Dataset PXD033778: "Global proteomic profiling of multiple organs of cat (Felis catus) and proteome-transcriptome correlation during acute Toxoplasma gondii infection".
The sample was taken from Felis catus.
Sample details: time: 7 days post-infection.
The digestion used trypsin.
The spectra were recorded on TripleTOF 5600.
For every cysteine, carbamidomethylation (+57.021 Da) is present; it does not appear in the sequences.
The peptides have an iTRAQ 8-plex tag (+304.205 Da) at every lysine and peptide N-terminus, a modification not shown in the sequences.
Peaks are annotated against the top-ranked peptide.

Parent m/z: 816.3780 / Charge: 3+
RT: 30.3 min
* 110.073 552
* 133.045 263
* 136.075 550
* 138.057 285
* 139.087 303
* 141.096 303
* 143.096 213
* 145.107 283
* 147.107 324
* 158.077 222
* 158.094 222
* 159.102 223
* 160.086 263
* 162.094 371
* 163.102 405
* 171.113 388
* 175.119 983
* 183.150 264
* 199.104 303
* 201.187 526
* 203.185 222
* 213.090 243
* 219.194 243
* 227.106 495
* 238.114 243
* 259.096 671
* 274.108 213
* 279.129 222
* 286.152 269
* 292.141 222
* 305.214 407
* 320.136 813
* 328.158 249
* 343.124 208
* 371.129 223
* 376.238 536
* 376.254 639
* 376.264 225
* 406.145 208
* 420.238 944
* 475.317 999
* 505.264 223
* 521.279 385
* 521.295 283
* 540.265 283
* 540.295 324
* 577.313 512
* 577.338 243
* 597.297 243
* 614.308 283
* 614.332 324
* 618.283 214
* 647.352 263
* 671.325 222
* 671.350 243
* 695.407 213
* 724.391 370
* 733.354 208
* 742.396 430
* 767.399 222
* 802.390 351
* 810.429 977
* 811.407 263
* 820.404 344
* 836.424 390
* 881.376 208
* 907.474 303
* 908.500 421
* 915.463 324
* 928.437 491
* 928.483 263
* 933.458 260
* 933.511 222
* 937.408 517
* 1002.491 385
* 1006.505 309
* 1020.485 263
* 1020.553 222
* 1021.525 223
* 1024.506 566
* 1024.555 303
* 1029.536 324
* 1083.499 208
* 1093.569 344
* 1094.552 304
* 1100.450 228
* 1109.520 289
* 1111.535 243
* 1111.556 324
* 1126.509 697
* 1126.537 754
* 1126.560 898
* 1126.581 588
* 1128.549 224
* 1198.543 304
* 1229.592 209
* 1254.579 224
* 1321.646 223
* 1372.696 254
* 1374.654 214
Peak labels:
- 136.075: Y immonium
- 158.094: y(1)-NH3+
- 175.119: y(1)+
- 305.214: whole tag
- 420.238: b(1)+
- 521.295: b(2)+
- 733.354: b(4)+
- 802.390: b(5)-H2O+
- 820.404: b(5)+
- 915.463: b(6)-H2O+
- 937.408: y(8)+
- 1002.491: b(7)-H2O+
Call: DTPDSLSPETYGNFDNQSR [probable]
Share of listed intensity explained: 15%
Bonds covered: 6 of 18
Protein match: Calponin-homology (CH) domain-containing protein (HOOK2, A0ABI8AL75)
Taxon: Felis catus
Stretches of unproven order: P3-D4, L6-Y11, G12-S18